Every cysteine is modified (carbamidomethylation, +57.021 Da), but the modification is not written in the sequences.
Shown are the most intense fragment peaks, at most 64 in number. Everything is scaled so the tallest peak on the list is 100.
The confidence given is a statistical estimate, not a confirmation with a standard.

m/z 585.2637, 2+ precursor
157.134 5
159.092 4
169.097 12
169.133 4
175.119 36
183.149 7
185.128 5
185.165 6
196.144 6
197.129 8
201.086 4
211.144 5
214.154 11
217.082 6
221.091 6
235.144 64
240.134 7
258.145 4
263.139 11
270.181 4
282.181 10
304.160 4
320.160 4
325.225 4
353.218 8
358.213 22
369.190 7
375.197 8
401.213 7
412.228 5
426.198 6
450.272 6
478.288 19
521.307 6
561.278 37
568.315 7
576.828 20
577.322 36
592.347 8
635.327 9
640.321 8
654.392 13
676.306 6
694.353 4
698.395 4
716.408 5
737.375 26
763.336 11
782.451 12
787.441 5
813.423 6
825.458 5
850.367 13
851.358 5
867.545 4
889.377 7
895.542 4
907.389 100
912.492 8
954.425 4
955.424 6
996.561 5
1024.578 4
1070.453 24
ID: VYGSSDWAER (confidence 99%)
Formula: C51H72N14O18 | Monoisotopic mass: 1168.5149 Da | Bonds covered: 9 of 9 | Source protein: CENP-V/GFA domain-containing protein (SPO3769, Q5LLZ5) | Species: Ruegeria pomeroyi
Ion assignments:
- y8, 907.389
- a2, 235.144
- y4, 561.278
- y1, 175.119
- y9, 1070.453
- y7, 850.367
- y6, 763.336
- b2, 263.139
- y3, 375.197
- y8-18, 889.377
- int YG, 221.091
- y5, 676.306
- b3, 320.160
- y2, 304.160
- int AE, 201.086
- W immonium, 159.092

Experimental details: Species listed for the study: Alteromonas macleodii and Ruegeria pomeroyi DSS-3. The sample: strain: DSS-3; material: cells; medium: acetate. The digesting enzyme was trypsin. Spectra from Orbitrap Fusion.